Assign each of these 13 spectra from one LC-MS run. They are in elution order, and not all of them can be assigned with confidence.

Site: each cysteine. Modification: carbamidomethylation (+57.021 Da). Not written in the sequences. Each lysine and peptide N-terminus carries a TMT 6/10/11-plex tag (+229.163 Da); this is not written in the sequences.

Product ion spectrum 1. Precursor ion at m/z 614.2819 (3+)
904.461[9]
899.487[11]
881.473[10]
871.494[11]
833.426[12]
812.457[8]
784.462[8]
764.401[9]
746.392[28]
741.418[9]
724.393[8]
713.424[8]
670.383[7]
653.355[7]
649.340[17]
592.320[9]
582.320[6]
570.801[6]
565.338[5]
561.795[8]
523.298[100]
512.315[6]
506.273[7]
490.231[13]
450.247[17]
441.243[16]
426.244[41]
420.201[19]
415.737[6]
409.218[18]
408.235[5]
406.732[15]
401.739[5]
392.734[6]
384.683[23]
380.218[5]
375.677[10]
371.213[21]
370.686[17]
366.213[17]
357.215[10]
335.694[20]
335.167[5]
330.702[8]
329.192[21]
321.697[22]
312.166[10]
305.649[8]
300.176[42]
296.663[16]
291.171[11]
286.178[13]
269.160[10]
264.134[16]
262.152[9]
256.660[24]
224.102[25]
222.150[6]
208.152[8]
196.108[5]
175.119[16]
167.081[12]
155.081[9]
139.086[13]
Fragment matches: 155.081 -> int PG; 175.119 -> y1; 222.150 -> b2^2; 256.660 -> b3-98^2; 262.152 -> y5^2; 296.663 -> y6-98^2; 300.176 -> b4-98^2; 305.649 -> b3^2; 312.166 -> y3-17; 329.192 -> y3; 335.694 -> b5-98^2; 371.213 -> b6-98^2; 375.677 -> b5-18^2; 384.683 -> b5^2; 406.732 -> b7-98^2; 408.235 -> y4-18; 409.218 -> y4-17; 420.201 -> b6^2; 426.244 -> y4; 450.247 -> b8-98^2; 490.231 -> b8-18^2; 506.273 -> y5-17; 512.315 -> b3-98; 523.298 -> y5; 592.320 -> y6-98; 649.340 -> y7-98; 670.383 -> b5-98; 741.418 -> b6-98; 746.392 -> y8-98; 812.457 -> b7-98; 833.426 -> y9-98; 899.487 -> b8-98; 904.461 -> y10-98
Possible sequences:
1. RGS[+79.9663]SAAASPGS[+79.9663]PPPGR [95%]
Calculated monoisotopic mass: 1839.8233 Da
Backbone bonds with an ion: 8 of 15
Order taken from the database: R1-G2, S4-A5, A7-S11, P14-G15

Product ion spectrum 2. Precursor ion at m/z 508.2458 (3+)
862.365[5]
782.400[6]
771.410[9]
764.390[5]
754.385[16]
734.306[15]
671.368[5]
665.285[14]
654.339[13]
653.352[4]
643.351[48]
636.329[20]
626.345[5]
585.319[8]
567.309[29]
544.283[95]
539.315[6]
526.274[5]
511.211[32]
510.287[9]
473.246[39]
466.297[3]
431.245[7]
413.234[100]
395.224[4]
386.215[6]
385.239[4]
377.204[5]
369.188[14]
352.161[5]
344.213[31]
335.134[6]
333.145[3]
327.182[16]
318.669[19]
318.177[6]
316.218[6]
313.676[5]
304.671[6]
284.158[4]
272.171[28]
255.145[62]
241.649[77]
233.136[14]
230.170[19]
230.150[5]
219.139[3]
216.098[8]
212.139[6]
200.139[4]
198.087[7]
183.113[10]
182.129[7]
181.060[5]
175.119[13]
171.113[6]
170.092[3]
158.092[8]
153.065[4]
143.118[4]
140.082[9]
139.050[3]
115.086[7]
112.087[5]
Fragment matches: 112.087 -> immonium R-17; 143.118 -> int VA-28; 158.092 -> y1-17; 171.113 -> int VA; 175.119 -> y1; 198.087 -> int SQ-18; 216.098 -> int SQ; 230.170 -> whole tag; 255.145 -> y2-17; 272.171 -> y2; 316.218 -> a1; 344.213 -> b1; 369.188 -> y3-17; 377.204 -> y7-18^2; 386.215 -> y3; 413.234 -> b2-98; 473.246 -> y4; 510.287 -> b3-98; 511.211 -> b2; 526.274 -> y5-18; 544.283 -> y5; 567.309 -> b4-98; 643.351 -> y6; 654.339 -> b5-98; 665.285 -> b4; 734.306 -> b5-18; 754.385 -> y7-17; 771.410 -> y7; 782.400 -> b6-98; 862.365 -> b6-18
Possible sequences:
1. NS[+79.9663]PGSQVASNPR [99%]
Calculated monoisotopic mass: 1521.7140 Da
Backbone bonds with an ion: 10 of 11
Order taken from the database: P3-G4

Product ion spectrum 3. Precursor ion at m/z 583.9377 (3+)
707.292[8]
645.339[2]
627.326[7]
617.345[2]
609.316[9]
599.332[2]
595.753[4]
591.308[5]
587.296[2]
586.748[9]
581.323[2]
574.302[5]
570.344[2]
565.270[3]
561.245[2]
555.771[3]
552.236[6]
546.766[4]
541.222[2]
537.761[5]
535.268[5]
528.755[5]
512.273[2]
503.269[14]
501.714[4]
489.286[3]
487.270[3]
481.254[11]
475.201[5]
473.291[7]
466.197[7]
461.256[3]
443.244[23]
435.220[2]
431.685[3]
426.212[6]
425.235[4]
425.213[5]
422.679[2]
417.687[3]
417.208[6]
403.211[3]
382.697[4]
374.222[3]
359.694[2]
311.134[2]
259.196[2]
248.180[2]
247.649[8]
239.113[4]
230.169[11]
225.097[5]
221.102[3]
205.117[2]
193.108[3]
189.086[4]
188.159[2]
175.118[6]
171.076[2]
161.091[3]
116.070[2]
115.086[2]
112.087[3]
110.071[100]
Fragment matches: 110.071 -> immonium H; 161.091 -> int TS-28; 171.076 -> int TS-18; 189.086 -> int TS; 205.117 -> y2; 221.102 -> int HT-18; 225.097 -> int SH; 230.169 -> whole tag; 239.113 -> int HT; 259.196 -> a1; 374.222 -> b2; 382.697 -> b6-98^2; 422.679 -> b6-18^2; 425.213 -> y4-18; 426.212 -> b7-98^2; 431.685 -> b6^2; 443.244 -> b3-98; 466.197 -> b7-18^2; 475.201 -> b7^2; 501.714 -> b8-18^2; 541.222 -> b3; 552.236 -> b9-18^2; 555.771 -> b10-98^2; 561.245 -> b9^2; 595.753 -> b10-18^2; 627.326 -> b5-98; 707.292 -> b5-18
Possible sequences:
1. GSS[+79.9663]PSHSATSVHTSV [75%]
2. GSSPS[+79.9663]HSATSVHTSV [15%]
These differ only in where the modification sits.

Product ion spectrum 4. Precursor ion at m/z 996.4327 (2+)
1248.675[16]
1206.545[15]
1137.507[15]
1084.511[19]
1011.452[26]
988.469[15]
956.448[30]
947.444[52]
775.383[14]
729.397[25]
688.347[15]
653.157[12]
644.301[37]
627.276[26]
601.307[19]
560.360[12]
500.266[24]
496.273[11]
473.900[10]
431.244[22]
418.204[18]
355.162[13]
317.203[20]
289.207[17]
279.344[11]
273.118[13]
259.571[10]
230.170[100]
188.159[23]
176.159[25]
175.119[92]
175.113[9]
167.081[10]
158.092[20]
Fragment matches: 158.092 -> y1-17; 175.119 -> y1; 230.170 -> whole tag; 273.118 -> y2-17; 289.207 -> a1; 317.203 -> b1; 355.162 -> int PEQ; 418.204 -> y3; 431.244 -> b2; 500.266 -> b3-98; 627.276 -> y5-17; 644.301 -> y5; 688.347 -> b5-98; 775.383 -> b6-98; 947.444 -> parent-98^2; 988.469 -> y9; 1137.507 -> b10-98; 1206.545 -> y11
Possible sequences:
1. SNS[+79.9663]TSSMSSGLPEQDR [65%]
2. SNSTS[+79.9663]SMSSGLPEQDR [20%]
3. SNST[+79.9663]SSMSSGLPEQDR [10%]
These differ only in where the modification sits.

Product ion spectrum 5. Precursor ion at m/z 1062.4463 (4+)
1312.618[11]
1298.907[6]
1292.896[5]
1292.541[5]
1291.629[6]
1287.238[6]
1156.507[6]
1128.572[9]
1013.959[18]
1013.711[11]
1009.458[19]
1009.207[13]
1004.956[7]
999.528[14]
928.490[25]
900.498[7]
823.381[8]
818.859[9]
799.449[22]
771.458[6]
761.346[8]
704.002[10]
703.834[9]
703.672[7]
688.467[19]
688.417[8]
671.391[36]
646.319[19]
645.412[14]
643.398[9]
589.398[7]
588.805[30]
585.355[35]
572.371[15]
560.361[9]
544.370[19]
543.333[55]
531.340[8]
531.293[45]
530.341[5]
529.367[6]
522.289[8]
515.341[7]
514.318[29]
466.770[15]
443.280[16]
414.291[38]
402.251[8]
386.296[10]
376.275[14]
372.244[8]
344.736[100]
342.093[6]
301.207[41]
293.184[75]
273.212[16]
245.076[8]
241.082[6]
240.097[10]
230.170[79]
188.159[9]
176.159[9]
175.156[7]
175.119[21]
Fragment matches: 175.119 -> y1; 230.170 -> whole tag; 245.076 -> int DE; 273.212 -> a1; 301.207 -> b1; 344.736 -> y4^2; 386.296 -> a2; 402.251 -> y5^2; 414.291 -> b2; 466.770 -> y6^2; 515.341 -> a3; 522.289 -> y7-18^2; 531.293 -> y7^2; 543.333 -> b3; 572.371 -> y3-17; 588.805 -> y8^2; 589.398 -> y3; 643.398 -> a4; 646.319 -> y9^2; 671.391 -> b4; 688.467 -> y4; 703.672 -> y14^3; 703.834 -> y10^2; 704.002 -> y14^3 iso1; 761.346 -> y11^2; 771.458 -> a5; 799.449 -> b5; 818.859 -> y12^2; 823.381 -> y17^3; 900.498 -> a6; 928.490 -> b6; 999.528 -> b7; 1128.572 -> b8; 1291.629 -> y9; 1312.618 -> b10-98
Possible sequences:
1. ALEQQEAES[+79.9663]DSS[+79.9663]DTEEKDDDDDDEEDVGKR [25%]
2. ALEQQEAES[+79.9663]DS[+79.9663]SDTEEKDDDDDDEEDVGKR [20%]
3. ALEQQEAESDS[+79.9663]S[+79.9663]DTEEKDDDDDDEEDVGKR [15%]
4. ALEQQEAES[+79.9663]DSSDT[+79.9663]EEKDDDDDDEEDVGKR [15%]
5. none of these [25%]
These differ only in where the modification sits.

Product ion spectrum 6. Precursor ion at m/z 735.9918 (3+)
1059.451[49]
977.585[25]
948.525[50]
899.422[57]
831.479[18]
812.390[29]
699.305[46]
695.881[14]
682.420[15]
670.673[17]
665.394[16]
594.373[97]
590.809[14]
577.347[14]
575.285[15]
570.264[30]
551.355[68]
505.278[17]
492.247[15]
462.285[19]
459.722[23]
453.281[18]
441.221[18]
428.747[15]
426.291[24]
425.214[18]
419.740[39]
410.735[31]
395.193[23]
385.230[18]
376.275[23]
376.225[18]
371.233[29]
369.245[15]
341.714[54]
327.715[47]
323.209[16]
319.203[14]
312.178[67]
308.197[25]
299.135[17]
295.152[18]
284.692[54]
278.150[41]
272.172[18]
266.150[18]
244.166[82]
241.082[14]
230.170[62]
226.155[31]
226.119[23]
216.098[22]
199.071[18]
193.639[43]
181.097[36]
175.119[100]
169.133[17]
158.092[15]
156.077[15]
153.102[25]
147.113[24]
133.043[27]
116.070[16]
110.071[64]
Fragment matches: 110.071 -> immonium H; 133.043 -> immonium C(cam); 158.092 -> y1-17; 175.119 -> y1; 193.639 -> b1^2; 230.170 -> whole tag; 284.692 -> b3-98^2; 295.152 -> y2-17; 312.178 -> y2; 341.714 -> b4-98^2; 425.214 -> b5-98^2; 441.221 -> y3; 570.264 -> y4; 682.420 -> b4-98; 699.305 -> y5; 812.390 -> y6; 899.422 -> y7; 1059.451 -> y8
Possible sequences:
1. RLS[+79.9663]NS[+79.9663]SLCSIEEEHR [65%]
2. RLS[+79.9663]NSS[+79.9663]LCSIEEEHR [35%]
These differ only in where the modification sits.

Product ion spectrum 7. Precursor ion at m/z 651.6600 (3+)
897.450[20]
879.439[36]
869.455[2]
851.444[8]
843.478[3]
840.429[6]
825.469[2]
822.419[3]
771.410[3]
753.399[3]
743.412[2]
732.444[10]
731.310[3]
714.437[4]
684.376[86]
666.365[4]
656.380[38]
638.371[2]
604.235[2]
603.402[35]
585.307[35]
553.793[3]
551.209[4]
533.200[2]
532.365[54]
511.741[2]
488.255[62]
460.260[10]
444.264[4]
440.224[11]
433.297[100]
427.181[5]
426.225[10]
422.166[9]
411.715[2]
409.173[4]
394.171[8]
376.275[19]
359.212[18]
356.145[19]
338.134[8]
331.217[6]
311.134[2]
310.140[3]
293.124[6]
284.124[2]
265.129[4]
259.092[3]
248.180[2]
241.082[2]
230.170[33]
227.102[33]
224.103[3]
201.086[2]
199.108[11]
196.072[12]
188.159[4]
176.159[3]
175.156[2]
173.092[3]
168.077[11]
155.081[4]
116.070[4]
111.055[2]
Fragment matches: 155.081 -> int GP; 173.092 -> int EA-28; 199.108 -> int EP-28; 201.086 -> int EA; 227.102 -> int EP; 230.170 -> whole tag; 241.082 -> int EE-18; 259.092 -> int EE; 284.124 -> int GPE; 331.217 -> a1; 338.134 -> int PEE-18; 356.145 -> int PEE; 359.212 -> b1; 376.275 -> y1; 427.181 -> int PEEA; 433.297 -> y2; 460.260 -> a2; 488.255 -> b2; 532.365 -> y3; 585.307 -> b3; 603.402 -> y4; 656.380 -> a4; 666.365 -> b4-18; 684.376 -> b4; 714.437 -> y5-18; 732.444 -> y5; 743.412 -> a5; 753.399 -> b5-18; 771.410 -> b5; 840.429 -> b6-98; 843.478 -> y6-18; 897.450 -> b7-98
Possible sequences:
1. EEPVSS[+79.9663]GPEEAVGK [95%]
Calculated monoisotopic mass: 1951.9545 Da
Backbone bonds with an ion: 10 of 13
Order taken from the database: S6-E9

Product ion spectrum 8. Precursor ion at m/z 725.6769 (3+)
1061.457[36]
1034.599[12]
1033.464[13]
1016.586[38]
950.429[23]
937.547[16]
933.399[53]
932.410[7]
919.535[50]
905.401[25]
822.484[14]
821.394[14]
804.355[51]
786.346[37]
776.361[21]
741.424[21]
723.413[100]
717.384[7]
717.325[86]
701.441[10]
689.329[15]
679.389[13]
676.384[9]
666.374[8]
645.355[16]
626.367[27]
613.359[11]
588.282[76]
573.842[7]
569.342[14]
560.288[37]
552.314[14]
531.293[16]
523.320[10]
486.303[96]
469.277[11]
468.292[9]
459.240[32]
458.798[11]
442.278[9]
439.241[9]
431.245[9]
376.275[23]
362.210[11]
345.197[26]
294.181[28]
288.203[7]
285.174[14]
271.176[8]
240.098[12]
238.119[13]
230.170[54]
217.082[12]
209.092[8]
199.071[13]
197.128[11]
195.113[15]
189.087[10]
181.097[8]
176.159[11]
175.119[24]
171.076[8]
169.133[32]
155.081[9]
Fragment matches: 155.081 -> int PG; 169.133 -> int PV-28; 175.119 -> y1; 189.087 -> int ES-28; 195.113 -> int PP; 197.128 -> int PV; 199.071 -> int ES-18; 217.082 -> int ES; 230.170 -> whole tag; 271.176 -> y2-17; 285.174 -> y5-98^2; 288.203 -> y2; 294.181 -> int PPV; 345.197 -> b1; 362.210 -> y7-98^2; 431.245 -> a2; 459.240 -> b2; 468.292 -> y4-18; 469.277 -> y4-17; 486.303 -> y4; 560.288 -> a3; 569.342 -> y5-98; 588.282 -> b3; 626.367 -> y6-98; 689.329 -> a4; 717.325 -> b4; 723.413 -> y7-98; 776.361 -> a5; 786.346 -> b5-18; 804.355 -> b5; 821.394 -> y7; 822.484 -> y8-98; 905.401 -> a6; 919.535 -> y9-98; 933.399 -> b6; 1016.586 -> y10-98; 1033.464 -> a7; 1061.457 -> b7
Possible sequences:
1. DNEESEQPPVPGT[+79.9663]PTLR [99%]
Calculated monoisotopic mass: 2174.0095 Da
Backbone bonds with an ion: 11 of 16
Order taken from the database: P8-V10, P11-T13, P14-T15

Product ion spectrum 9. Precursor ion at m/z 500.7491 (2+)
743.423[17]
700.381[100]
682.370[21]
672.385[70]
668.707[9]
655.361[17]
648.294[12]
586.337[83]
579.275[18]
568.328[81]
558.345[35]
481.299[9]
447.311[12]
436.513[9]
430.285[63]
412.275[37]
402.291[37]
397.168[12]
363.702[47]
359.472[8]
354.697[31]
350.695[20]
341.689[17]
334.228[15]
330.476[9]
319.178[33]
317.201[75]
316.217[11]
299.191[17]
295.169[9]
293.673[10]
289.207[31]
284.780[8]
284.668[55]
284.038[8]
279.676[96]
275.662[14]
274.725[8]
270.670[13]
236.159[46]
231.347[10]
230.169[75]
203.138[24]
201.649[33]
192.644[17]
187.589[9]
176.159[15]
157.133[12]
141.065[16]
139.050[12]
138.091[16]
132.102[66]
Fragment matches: 132.102 -> y1; 203.138 -> y2; 230.169 -> whole tag; 289.207 -> a1; 317.201 -> b1; 402.291 -> a2; 412.275 -> b2-18; 430.285 -> b2; 586.337 -> b4-98; 700.381 -> b5-98
Possible sequences:
1. SISS[+79.9663]NAL [75%]
2. S[+79.9663]ISSNAL [10%]
3. SIS[+79.9663]SNAL [10%]
These differ only in where the modification sits.

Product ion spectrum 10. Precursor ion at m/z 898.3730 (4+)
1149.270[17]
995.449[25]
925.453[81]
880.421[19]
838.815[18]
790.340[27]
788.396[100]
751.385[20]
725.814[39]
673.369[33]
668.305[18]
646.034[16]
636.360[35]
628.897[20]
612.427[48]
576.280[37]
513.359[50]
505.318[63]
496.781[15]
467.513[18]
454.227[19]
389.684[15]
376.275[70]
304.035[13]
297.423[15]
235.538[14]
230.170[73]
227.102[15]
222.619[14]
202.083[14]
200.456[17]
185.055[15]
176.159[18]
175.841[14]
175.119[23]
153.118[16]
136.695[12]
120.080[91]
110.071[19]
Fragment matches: 110.071 -> immonium H; 120.080 -> immonium F; 227.102 -> int PE; 230.170 -> whole tag; 376.275 -> y1; 454.227 -> b6-18^2; 505.318 -> y2; 576.280 -> b8^2; 636.360 -> y3; 668.305 -> b10-98^2; 673.369 -> b4; 725.814 -> b11-98^2; 751.385 -> y4; 788.396 -> b5; 790.340 -> b12-98^2; 880.421 -> y5; 925.453 -> b6; 995.449 -> y6
Possible sequences:
1. SQLDDHPES[+79.9663]DDEENFIDANDDEDMEK [99%]
Calculated monoisotopic mass: 3589.4605 Da
Backbone bonds with an ion: 10 of 25
Order taken from the database: S1-D4, P7-E8, S9-D20

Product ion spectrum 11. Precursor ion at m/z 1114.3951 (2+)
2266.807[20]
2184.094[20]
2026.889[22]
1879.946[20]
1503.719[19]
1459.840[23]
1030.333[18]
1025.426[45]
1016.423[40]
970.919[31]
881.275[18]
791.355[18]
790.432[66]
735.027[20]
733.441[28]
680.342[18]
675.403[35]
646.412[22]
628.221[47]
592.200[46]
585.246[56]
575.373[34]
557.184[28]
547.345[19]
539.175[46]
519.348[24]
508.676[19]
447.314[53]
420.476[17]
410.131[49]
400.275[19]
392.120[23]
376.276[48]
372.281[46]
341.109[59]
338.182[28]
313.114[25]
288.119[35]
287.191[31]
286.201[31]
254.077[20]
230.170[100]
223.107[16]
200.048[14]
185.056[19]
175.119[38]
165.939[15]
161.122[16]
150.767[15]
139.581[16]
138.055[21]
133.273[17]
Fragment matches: 175.119 -> y1; 230.170 -> whole tag; 287.191 -> b1; 338.182 -> y2; 372.281 -> a2; 400.275 -> b2; 519.348 -> a3; 547.345 -> b3; 585.246 -> y4; 675.403 -> b4; 790.432 -> b5
Possible sequences:
1. GLFQDEDS[+79.9663]CS[+79.9663]DCSYR [95%]
Calculated monoisotopic mass: 2226.7839 Da
Backbone bonds with an ion: 8 of 14
Order taken from the database: E6-D11, C12-S13

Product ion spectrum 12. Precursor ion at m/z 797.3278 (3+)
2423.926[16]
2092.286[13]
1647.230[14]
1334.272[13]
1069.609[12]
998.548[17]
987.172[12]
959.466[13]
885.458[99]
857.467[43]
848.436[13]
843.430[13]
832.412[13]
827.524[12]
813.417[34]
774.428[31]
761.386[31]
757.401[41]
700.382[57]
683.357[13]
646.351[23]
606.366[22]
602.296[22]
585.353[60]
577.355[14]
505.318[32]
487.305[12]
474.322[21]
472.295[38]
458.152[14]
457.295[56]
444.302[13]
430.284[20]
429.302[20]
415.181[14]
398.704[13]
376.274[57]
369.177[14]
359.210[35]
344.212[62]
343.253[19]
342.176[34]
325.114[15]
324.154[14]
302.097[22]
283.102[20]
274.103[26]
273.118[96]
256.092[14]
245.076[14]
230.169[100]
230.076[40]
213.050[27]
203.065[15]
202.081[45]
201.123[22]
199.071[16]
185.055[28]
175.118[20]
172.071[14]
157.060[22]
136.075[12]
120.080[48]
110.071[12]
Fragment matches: 120.080 -> immonium F; 175.118 -> y1; 230.169 -> whole tag; 342.176 -> y3-17; 343.253 -> b1; 359.210 -> y3; 430.284 -> b2; 472.295 -> y4; 577.355 -> b3; 646.351 -> y6; 761.386 -> y7; 832.412 -> y8; 848.436 -> b6-98
Possible sequences:
1. LSFS[+79.9663]DSES[+79.9663]DNSADSSLPSR [30%]
2. LSFS[+79.9663]DSESDNS[+79.9663]ADSSLPSR [30%]
3. LSFSDS[+79.9663]ESDNS[+79.9663]ADSSLPSR [15%]
4. LSFSDS[+79.9663]ES[+79.9663]DNSADSSLPSR [15%]
These differ only in where the modification sits.

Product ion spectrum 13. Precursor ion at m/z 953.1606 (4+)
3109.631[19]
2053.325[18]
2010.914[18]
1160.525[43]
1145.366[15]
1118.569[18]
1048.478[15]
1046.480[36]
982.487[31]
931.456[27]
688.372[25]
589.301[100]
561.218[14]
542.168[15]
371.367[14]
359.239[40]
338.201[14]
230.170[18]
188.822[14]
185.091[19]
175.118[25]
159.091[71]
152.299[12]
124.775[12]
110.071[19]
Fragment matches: none made
Possible sequences: none found

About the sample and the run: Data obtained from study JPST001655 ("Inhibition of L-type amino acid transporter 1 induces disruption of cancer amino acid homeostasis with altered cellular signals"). Material from Homo sapiens was analysed. Sample details: material: biliary tract cancer cells; strain: KKU-100; time: 30 min; extract: Fe(III)-IMAC phosphopeptide enrichment. For digestion, trypsin was used. Analysis was carried out on Q Exactive.